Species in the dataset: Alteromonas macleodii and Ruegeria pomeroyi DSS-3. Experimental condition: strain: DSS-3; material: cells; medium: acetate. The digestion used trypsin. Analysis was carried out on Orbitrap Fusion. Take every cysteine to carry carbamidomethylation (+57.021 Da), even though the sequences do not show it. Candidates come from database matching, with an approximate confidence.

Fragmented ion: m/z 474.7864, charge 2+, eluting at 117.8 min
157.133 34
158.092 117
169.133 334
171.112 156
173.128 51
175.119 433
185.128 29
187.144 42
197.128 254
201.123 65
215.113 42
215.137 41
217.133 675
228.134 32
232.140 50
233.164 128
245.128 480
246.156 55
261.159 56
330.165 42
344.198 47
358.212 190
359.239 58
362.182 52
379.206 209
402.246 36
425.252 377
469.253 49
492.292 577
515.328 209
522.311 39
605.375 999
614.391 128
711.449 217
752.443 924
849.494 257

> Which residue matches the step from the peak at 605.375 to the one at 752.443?
With a residue mass of 147.068, phenylalanine (F) matches the gap of 147.068.

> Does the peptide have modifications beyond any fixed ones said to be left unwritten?
No reportable modification.

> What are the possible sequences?
VPFLLFGR
Reliability: secure, 99%
Next best: n/a

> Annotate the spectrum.
158.092 is y1-NH3+, 169.133 is a2+, 175.119 is y1+, 197.128 is b2+, 215.113 is y2-NH3+, 217.133 is int(PF-CO), 232.140 is y2+, 233.164 is int(FL-CO), 245.128 is int(PF), 261.159 is int(FL), 344.198 is b3+, 358.212 is int(PFL), 362.182 is y3-NH3+, 379.206 is y3+, 425.252 is y7++, 492.292 is y4+, 605.375 is y5+, 752.443 is y6+, 849.494 is y7+